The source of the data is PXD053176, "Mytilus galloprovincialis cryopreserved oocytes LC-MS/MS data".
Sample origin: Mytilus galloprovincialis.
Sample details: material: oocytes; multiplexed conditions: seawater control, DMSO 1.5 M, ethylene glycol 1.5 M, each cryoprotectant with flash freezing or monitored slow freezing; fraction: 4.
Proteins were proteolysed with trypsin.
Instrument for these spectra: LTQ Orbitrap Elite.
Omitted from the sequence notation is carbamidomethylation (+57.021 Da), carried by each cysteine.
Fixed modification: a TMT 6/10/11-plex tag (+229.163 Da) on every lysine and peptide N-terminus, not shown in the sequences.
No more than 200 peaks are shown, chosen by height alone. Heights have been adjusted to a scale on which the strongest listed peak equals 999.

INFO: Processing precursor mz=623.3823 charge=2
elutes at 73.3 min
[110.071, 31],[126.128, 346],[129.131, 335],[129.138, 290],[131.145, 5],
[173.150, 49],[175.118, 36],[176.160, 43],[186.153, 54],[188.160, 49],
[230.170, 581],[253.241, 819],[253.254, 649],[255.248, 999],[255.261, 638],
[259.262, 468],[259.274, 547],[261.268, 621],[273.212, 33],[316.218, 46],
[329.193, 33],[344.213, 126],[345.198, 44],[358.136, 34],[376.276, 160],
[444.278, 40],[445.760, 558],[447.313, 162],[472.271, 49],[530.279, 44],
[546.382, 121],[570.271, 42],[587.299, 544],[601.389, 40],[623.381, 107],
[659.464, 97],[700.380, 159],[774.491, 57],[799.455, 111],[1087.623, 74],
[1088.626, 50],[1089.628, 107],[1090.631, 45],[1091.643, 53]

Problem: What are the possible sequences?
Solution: NQDIVAK
Conf.: high

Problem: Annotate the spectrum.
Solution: 376.28 = y1 | 447.31 = y2 | 546.38 = y3 | 659.46 = y4 | 774.49 = y5 | 344.21 = b1 | 472.27 = b2 | 587.30 = b3 | 700.38 = b4 | 799.46 = b5 | 570.27 = b3-17 | 316.22 = a1 | 444.28 = a2 | 623.38 = precursor(2+) | 230.17 = whole tag | 126.13 = tag reporter | 129.13 = tag reporter | 129.14 = tag reporter | 131.15 = tag reporter

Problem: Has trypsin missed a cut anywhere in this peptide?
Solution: There are none.